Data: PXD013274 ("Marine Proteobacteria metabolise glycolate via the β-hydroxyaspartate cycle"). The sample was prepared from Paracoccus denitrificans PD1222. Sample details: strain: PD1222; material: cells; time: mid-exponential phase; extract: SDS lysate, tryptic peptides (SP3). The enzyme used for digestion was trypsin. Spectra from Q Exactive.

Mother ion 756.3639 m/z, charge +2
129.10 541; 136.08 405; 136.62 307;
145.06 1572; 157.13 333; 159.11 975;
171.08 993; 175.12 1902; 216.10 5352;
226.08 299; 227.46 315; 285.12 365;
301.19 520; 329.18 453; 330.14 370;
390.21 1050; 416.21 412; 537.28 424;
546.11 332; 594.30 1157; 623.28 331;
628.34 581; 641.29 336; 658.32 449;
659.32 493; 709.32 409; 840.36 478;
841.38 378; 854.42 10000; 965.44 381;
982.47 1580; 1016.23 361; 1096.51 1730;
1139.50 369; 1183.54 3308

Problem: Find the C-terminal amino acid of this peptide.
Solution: Arginine, R.

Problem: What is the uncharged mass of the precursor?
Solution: Mass (neutral) 1510.713 Da, computed as (m/z − 1.00728) × 2.

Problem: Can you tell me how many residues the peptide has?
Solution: Peptide length = 14 residues.

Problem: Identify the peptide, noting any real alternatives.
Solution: {"SGALSNQPYGFNTR": "very high"}

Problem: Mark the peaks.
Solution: immonium Y at 136.08, b2 at 145.06, y1 at 175.12, b3 at 216.10, a4 at 301.19, b4 at 329.18, internal-SNQ at 330.14, y3 at 390.21, b5 at 416.21, y4 at 537.28, y5 at 594.30, b7-NH3 at 641.29, b7 at 658.32, y7 at 854.42, y8-NH3 at 965.44, y8 at 982.47, y9 at 1096.51, y10 at 1183.54

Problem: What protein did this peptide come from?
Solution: OsmC family protein (Pden_0924, A1B0J1), residues 25 to 38.

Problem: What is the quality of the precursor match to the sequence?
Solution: Calculated m/z 756.3655 implies an error of -2.1 ppm.